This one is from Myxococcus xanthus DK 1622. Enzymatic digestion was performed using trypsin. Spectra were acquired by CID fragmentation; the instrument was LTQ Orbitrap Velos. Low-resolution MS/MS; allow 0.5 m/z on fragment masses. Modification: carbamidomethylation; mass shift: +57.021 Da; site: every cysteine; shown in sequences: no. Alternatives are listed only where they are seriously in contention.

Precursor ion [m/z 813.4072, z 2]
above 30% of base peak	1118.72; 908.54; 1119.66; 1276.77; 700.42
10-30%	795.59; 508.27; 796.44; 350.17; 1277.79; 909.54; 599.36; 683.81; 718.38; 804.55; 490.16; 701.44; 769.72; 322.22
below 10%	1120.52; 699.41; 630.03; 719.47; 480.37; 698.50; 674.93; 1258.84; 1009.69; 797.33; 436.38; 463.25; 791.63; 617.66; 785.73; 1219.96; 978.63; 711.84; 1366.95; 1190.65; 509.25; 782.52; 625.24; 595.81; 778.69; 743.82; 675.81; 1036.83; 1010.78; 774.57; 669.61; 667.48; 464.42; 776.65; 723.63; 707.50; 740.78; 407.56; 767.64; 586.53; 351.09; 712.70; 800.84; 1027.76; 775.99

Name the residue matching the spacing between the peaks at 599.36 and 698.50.
For a gap of 99.14, the match is valine (V), with residue mass 99.07.

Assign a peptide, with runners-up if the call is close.
YWGTPIPIVYCEK - 99%

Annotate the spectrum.
436.38 y3; 599.36 y4; 698.50 y5; 908.54 y7; 1118.72 y9; 1276.77 y11; 350.17 b2; 508.27 b4; 718.38 b6; 1027.76 b9; 1190.65 b10; 490.16 b4-H2O; 700.42 b6-H2O; 1009.69 b9-H2O; 322.22 a2; 480.37 a4; 804.55 precursor-H2O++; 351.09 b2 isotope; 509.25 b4 isotope; 701.44 b6-H2O isotope; 719.47 b6 isotope; 909.54 y7 isotope; 1010.78 b9-H2O isotope; 1119.66 y9 isotope; 1277.79 y11 isotope

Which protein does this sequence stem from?
Leucine--tRNA ligase (leuS, Q1D366), residues 432 to 444.

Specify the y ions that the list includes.
y3, y4, y5, y7, y9 and y11.

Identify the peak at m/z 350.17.
m/z 350.17 is assigned as b2, that is, the first 2 residues (YW), charge 1+.

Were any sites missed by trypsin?
No missed sites.